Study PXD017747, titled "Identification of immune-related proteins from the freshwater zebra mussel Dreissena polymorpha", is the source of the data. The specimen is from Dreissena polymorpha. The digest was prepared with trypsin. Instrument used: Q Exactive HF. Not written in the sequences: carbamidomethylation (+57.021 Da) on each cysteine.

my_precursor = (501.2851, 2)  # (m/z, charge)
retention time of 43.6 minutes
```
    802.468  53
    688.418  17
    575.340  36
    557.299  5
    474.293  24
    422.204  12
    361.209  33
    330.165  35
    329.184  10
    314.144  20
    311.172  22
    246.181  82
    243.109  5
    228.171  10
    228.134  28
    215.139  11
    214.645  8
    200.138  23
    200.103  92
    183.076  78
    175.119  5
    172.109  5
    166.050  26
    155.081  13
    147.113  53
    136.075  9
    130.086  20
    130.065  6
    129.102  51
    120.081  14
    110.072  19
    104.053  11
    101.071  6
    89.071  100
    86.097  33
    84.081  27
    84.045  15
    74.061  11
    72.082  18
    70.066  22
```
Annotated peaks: 200.103: b2, 246.181: y2, 183.076: b2-NH3, 802.468: y7, 147.113: y1, 129.102: y1-H2O, 575.340: y5, 330.165: internal TLD, 86.097: imm. L/I, 361.209: y3, 228.134: internal NL, 84.081: imm. K-NH3, 474.293: y4, 200.138: internal NL-CO, 311.172: internal NLT-H2O, 130.086: y1-NH3, 314.144: b3, 72.082: imm. V, 688.418: y6, 84.045: imm. Q-NH3, 215.139: internal LT, 74.061: imm. T, 228.171: y2-H2O, 329.184: internal NLT, 101.071: imm. Q, 172.109: a2, 243.109: internal QN
Interpretation: AQNLTLDVK, 0.99
Elemental formula: C43H76N12O15
Monoisotopic mass: 1000.5553 Da
Backbone bonds with an ion: 7 of 8
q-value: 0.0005
Observed mass: 1000.556 Da
Residues the ladder does not order: A1-Q2